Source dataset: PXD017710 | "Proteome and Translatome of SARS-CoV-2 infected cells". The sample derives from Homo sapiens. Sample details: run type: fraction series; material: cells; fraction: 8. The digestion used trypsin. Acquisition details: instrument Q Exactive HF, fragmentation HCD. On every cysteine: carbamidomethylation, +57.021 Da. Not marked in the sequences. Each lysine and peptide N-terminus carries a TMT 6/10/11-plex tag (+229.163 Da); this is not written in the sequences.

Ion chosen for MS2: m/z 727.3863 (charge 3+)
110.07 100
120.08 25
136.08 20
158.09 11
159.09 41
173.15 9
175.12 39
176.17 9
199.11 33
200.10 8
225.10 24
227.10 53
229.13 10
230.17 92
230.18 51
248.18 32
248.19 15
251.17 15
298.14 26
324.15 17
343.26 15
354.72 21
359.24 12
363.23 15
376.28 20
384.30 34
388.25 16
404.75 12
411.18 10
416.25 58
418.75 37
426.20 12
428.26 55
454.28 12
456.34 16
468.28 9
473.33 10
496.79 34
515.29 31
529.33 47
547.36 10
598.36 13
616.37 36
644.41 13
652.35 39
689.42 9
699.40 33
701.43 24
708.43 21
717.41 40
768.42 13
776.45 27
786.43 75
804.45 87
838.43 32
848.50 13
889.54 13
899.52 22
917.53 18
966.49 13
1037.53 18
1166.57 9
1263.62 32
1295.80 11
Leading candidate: WLSTSIPEAQWHSS[Dehydrated]LAR
Assignment confidence: 85%
Alternatives: WLSTSIPEAQWHS[Dehydrated]SLAR, 5%
The peaks do not settle the modification site.
Chemical formula: C97[13C]4H151N26[15N]O27 | Calculated mass: 2179.1377 Da | Precursor mass error: -0.3 ppm | Share of listed intensity explained: 70% | Bond coverage: 15 of 16 | Protein: Fatty acid synthase (FASN, P49327) | Protein positions: 712-728 | Protein's organism: Homo sapiens | Neutral mass: 2179.137 Da | Residues the ladder does not order: L15-A16
Marked peaks for the leading candidate:
110.07 → imm(H)
230.17 → intact tag
804.45 → b5
786.43 → b5-H2O
416.25 → b1
428.26 → y4
227.10 → internal PE
529.33 → b2
159.09 → imm(W)
717.41 → b4
175.12 → y1
652.35 → y6
616.37 → b3
699.40 → b4-H2O
199.11 → internal PE-CO
1263.62 → y11
838.43 → y7
515.29 → y5
776.45 → a5
298.14 → internal PEA
225.10 → internal HS
899.52 → b6-H2O
1037.53 → y9
917.53 → b6
324.15 → internal WH
388.25 → a1
598.36 → b3-H2O
966.49 → y8
889.54 → a6
426.20 → internal PEAQ
359.24 → y3
158.09 → y1-NH3
229.13 → y2-NH3
411.18 → internal WHS
689.42 → a4
1166.57 → y10
200.10 → internal AQ